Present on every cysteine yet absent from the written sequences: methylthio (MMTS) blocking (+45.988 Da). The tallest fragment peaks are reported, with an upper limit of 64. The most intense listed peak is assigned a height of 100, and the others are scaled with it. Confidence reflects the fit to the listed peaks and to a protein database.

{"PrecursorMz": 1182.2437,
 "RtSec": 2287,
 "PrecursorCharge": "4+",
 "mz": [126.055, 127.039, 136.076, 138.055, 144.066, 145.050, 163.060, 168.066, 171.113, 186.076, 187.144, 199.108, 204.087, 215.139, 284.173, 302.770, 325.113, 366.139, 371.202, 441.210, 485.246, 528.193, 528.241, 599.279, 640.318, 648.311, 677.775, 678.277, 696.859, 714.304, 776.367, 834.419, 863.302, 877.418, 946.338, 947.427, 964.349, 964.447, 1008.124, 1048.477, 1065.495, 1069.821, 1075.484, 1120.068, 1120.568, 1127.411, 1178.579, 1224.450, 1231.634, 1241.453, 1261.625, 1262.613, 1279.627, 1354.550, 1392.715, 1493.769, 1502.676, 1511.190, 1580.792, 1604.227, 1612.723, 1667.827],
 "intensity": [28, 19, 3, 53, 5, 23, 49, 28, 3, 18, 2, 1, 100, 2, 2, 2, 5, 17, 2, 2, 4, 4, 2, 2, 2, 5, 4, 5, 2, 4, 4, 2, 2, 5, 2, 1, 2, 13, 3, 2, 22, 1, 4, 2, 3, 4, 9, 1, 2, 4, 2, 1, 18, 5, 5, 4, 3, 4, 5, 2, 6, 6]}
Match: TPQNSADCTYN(HexNAc2Hex8)LSSTLTLTSTQYNSHK as its M+2 isotope
Confidence in the match: fairly confident, 90%
Alternatives: none in contention
Explained intensity: 72%; Residues the ladder does not order: T1-P2, Q3-N4, H26-K27
Annotated peaks:
  204.087 oxonium HexNAc
  138.055 oxonium HexNAc fragment
  168.066 oxonium HexNAc-2H2O
  1065.495 y9+
  186.076 oxonium HexNAc-H2O
  1279.627 y11+
  366.139 oxonium HexHexNAc
  964.447 y8+
  1178.579 y10+
  1667.827 y15+
  1612.723 Y1++
  144.066 oxonium HexNAc fragment
  1392.715 y12+
  877.418 y7+
  1580.792 y14+
  1354.550 b12+
  648.311 y5+
  714.304 b7+
  1511.190 Y0++
  485.246 y4+
  1127.411 b10+
  776.367 y6+
  1075.484 Y1+++
  1241.453 b11+
  1493.769 y13+
  528.193 oxonium Hex2HexNAc
  171.113 a2+
  136.076 imm(Y)
  441.210 b4+
  599.279 b6+
  528.241 b5+
  371.202 y3+
  640.318 y11++
  964.349 b9+
  863.302 b8+
  187.144 TL-CO internal
  696.859 y12++
  834.419 y15++
  215.139 TL internal
  1048.477 y9-NH3+
  1261.625 y11-H2O+
  946.338 b9-H2O+
  284.173 y2+
  1262.613 y11-NH3+
  199.108 b2+
  947.427 y8-NH3+

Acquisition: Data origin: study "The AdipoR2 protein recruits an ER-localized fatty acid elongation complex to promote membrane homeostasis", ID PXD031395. The study covers Caenorhabditis elegans and Homo sapiens. Sample details: strain: HEK293; material: cells; extract: anti-HA immunoprecipitate; method: Q Exactive HF, HCD. Protein cleavage by trypsin. Method used for fragmentation: HCD.